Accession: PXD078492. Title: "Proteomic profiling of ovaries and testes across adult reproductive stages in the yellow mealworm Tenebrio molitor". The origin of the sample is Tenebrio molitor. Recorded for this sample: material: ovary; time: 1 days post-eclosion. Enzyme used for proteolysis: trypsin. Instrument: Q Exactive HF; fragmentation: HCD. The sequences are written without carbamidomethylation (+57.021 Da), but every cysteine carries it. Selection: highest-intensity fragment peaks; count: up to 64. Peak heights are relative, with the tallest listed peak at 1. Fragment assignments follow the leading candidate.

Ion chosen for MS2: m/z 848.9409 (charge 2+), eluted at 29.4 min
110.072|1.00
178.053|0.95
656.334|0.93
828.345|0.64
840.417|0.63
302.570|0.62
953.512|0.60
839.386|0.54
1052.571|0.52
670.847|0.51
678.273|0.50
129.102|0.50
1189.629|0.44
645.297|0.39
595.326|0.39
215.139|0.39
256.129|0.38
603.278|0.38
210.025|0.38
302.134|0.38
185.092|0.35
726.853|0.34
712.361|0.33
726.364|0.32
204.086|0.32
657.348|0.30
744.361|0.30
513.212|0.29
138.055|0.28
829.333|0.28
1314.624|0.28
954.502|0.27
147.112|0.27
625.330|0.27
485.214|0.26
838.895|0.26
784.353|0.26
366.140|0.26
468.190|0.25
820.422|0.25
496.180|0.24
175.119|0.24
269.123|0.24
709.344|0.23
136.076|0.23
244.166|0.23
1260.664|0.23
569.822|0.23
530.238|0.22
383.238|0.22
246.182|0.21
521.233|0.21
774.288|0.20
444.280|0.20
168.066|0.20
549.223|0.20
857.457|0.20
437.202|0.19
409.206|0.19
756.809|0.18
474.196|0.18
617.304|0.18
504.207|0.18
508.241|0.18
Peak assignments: y1 (147.112), y2 (246.182), y3 (383.238), y5 (625.330), y7 (840.417), y8 (953.512), y9 (1052.571), y10 (1189.629), y10²⁺ (595.326), y11 (1260.664), b4 (437.202), b5 (508.241), b6 (645.297), b7 (744.361), b8 (857.457), b12 (1314.624), b13²⁺ (726.364), y1-H2O (129.102), b2-H2O (185.092), b3-H2O (256.129), a4 (409.206), a6 (617.304), imm H (110.072), imm Y (136.076)
Candidate: TTAYAHVLNTNQHVK
Confidence in the match: 0.99
Modified residues: none
Chemical formula: C74H117N23O23
Theoretical neutral mass: 1695.8693 Da
Matched intensity: 39%
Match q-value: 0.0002
Protein: Uncharacterized protein (GEV33_013229, A0A8J6H805)
Residues: 676-690
Protein's organism: Tenebrio molitor
Residues the ladder does not order: T1-Y4, N9-T10, N11-Q12